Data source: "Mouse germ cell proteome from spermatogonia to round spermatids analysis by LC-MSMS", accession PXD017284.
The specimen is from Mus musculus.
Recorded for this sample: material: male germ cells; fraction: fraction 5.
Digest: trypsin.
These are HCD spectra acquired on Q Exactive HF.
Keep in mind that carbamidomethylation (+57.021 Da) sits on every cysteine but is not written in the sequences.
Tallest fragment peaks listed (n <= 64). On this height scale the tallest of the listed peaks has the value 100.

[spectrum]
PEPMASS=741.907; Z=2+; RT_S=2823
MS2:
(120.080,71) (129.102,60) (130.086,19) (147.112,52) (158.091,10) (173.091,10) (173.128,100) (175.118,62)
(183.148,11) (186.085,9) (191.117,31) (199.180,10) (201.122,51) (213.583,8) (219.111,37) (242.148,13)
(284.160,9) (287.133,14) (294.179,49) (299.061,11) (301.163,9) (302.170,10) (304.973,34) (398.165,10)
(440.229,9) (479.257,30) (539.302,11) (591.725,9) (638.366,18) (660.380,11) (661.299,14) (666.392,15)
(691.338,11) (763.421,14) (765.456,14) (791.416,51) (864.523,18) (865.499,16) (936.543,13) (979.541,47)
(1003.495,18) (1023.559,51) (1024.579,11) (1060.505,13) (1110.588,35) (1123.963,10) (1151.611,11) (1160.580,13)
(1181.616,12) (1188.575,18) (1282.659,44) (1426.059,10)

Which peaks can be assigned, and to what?
y1	175.118
y3	440.229
y4	539.302
y5	638.366
y7	865.499
y8	936.543
y9	1023.559
y10	1151.611
b2	219.111
y1-17	158.091
a2	191.117
int QSA	287.133
imm. F	120.080

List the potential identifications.
* AFIQSANLVVHQR | very strong

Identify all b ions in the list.
b2.

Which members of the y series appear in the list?
y1, y3, y4, y5, y7, y8, y9 and y10.

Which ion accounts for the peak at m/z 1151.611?
The peak at m/z 1151.611 is y10: the last 10 residues (QSANLVVHQR), charge 1+.

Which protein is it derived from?
Zinc finger protein 105 (Zfp105, G3X9I0), residues 255 to 267.